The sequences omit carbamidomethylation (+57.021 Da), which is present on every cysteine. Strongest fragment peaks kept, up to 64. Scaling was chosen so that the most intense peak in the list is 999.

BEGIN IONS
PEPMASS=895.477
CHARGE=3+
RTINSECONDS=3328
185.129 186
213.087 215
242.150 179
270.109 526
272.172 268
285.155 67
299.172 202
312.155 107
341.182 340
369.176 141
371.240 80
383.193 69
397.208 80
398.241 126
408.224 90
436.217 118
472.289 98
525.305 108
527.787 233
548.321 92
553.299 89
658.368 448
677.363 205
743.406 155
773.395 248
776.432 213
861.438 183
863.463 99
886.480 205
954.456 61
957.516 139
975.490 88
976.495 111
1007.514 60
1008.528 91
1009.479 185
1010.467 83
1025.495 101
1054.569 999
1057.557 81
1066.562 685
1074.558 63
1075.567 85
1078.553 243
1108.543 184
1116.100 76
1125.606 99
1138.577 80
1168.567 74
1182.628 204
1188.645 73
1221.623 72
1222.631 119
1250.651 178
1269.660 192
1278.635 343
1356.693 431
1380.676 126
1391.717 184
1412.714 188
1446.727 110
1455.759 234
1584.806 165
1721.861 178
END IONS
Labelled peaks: {"272.17": "y2", "371.24": "y3", "472.29": "y4", "658.37": "y5", "773.40": "y6", "886.48": "y7", "957.52": "y8", "1054.57": "y9", "527.79": "y9^2", "1125.61": "y10", "1182.63": "y11", "1269.66": "y12", "1356.69": "y13", "1455.76": "y14", "1584.81": "y15", "1721.86": "y16", "861.44": "y16^2", "1066.56": "y20^2", "1116.10": "y21^2", "1250.65": "y24^2", "185.13": "b2", "242.15": "b3", "553.30": "b6", "1057.56": "y20-H2O^2", "436.22": "b5-H2O", "525.31": "a6", "213.09": "int. PD", "270.11": "int. GPD", "312.16": "int. PDV", "369.18": "int. GPDV", "383.19": "int. LGPD", "397.21": "int. PALD", "548.32": "int. PLTVH", "677.36": "int. PLTVHE"}
Proposed peptide: ALGPDVPLTVHEVSSGAPALDWTVPR 99%
Modified residues: none
Monoisotopic mass: 2683.3970 Da
Bonds covered: 19 of 25
Probable co-eluting peptide: IGQVIGLVDGEFVASER [z=2] - b3 299.17, b4 398.24, y12 1278.64, y13 1391.72

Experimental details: The material is from Frankia alni ACN14a. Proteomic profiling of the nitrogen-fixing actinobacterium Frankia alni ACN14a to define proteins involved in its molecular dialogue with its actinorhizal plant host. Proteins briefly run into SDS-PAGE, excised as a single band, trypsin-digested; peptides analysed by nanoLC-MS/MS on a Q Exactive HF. Recorded for this sample: strain: ACN14a. The peptides result from digestion with trypsin.